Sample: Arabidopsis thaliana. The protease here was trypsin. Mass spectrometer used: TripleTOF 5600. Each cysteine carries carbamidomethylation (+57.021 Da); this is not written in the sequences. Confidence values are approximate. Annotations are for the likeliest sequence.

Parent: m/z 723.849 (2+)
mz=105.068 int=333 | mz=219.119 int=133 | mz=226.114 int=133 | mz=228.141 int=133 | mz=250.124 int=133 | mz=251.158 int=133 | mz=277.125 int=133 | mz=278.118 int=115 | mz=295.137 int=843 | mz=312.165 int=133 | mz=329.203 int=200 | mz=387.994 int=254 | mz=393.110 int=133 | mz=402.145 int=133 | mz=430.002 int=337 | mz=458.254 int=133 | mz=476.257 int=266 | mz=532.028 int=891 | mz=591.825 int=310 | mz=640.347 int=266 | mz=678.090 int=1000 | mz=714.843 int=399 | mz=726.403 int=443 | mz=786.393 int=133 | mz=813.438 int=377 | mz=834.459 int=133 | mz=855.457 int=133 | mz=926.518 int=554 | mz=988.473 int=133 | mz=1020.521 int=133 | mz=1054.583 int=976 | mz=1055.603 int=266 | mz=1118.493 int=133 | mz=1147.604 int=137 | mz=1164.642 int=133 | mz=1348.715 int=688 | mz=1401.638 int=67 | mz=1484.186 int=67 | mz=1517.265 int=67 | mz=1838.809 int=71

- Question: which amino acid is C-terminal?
  Arginine, written R.

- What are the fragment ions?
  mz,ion
476.257,y4
726.403,y6
813.438,y7
926.518,y8
1054.583,y9
591.825,y10²⁺
640.347,y11²⁺
393.110,b3
1118.493,b9
312.165,y3-NH3
1164.642,y10-H2O
295.137,b3-H3PO4
1020.521,b9-H3PO4
714.843,p-H2O²⁺

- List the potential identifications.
  1. S[Phospho]PQQLSHLFPGR	99%

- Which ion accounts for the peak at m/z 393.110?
  m/z 393.110 corresponds to b3, i.e. the first 3 residues (SPQ), charge 1+.